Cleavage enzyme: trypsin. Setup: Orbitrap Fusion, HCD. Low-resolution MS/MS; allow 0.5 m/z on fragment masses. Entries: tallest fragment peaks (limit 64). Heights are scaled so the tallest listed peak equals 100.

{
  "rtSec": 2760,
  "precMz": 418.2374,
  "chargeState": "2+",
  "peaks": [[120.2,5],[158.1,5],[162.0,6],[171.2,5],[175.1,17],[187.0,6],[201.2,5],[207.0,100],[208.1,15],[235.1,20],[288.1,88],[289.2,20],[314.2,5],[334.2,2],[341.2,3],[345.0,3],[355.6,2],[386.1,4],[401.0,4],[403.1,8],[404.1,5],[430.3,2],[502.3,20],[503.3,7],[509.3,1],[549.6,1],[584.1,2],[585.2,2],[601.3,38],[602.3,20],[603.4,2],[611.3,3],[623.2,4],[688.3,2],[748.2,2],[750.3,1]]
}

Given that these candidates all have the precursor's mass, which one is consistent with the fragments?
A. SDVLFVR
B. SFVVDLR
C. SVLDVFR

It's B: SFVVDLR.

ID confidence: 0.99
Interpreted peaks: 158.1 (y1-NH3), 175.1 (y1), 207.0 (a2), 235.1 (b2), 288.1 (y2), 334.2 (b3), 386.1 (y3-NH3), 403.1 (y3), 502.3 (y4), 503.3 (y4 M+1), 601.3 (y5), 602.3 (y5 M+1)